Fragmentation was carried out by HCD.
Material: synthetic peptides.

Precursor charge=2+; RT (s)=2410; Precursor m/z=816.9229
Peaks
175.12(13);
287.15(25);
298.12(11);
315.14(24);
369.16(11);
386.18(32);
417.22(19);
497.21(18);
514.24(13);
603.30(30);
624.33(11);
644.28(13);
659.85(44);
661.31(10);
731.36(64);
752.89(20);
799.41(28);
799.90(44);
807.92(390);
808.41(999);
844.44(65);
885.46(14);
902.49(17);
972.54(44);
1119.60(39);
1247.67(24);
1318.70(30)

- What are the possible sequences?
  QWAQFKIQWNQR
Estimated confidence: very strong, 99%

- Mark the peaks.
  y1 at 175.12, y3 at 417.22, y4 at 603.30, y5 at 731.36, y6 at 844.44, y7 at 972.54, y8 at 1119.60, y9 at 1247.67, y9 2+ at 624.33, y10 at 1318.70, y10 2+ at 659.85, y11 2+ at 752.89, b2 at 315.14, b3 at 386.18, b4 at 514.24, b5 at 661.31, b7 at 902.49, b2-NH3 at 298.12, b3-NH3 at 369.16, b4-NH3 at 497.21, b5-NH3 at 644.28, b7-NH3 at 885.46, a2 at 287.15, precursor-H2O 2+ at 807.92, precursor-NH3 2+ at 808.41

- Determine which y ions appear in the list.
  y1, y3, y4, y5, y6, y7, y8, y9, y10 and y11.